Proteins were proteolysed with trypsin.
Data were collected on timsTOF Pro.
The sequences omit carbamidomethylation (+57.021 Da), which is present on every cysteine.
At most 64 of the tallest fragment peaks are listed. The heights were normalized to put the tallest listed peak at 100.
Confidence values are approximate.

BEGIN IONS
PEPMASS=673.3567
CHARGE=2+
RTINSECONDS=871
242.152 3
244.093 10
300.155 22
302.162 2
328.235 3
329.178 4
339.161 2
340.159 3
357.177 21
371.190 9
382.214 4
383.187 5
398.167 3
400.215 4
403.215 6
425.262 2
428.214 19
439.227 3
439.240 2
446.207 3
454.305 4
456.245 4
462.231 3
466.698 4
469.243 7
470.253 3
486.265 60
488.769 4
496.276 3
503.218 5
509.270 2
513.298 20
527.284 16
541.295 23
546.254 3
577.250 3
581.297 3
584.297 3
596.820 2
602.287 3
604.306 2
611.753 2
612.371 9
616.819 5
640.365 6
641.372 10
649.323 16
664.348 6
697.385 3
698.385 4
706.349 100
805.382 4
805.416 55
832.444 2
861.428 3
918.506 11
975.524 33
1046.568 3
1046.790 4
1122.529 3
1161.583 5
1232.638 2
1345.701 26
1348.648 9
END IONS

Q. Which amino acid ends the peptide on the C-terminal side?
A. K (lysine).

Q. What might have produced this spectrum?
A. IADAGLVGYPNAGK, 99%

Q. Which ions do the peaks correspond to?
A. 706.349 (y7) | 486.265 (y5) | 805.416 (y8) | 975.524 (y10) | 1345.701 (prec) | 541.295 (b6) | 300.155 (b3) | 357.177 (int(DAGL)) | 513.298 (a6) | 428.214 (b5) | 649.323 (y6) | 918.506 (y9) | 244.093 (int(DAG)) | 371.190 (b4) | 612.371 (a7) | 469.243 (y5-NH3) | 664.348 (prec-H2O^2) | 403.215 (y8^2) | 640.365 (b7) | 1161.583 (y12) | 616.819 (y13^2) | 1046.568 (y11) | 242.152 (int(AGL)) | 581.297 (y12^2) | 697.385 (b8) | 340.159 (int(PNAG)) | 1232.638 (y13)

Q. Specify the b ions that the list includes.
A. b3, b4, b5, b6, b7 and b8.

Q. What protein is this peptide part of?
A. GTPase Obg (obg, B2UQ30), residues 175 to 188.

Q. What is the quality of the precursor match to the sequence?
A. theoretical_mz=673.3592; error=-3.7 ppm.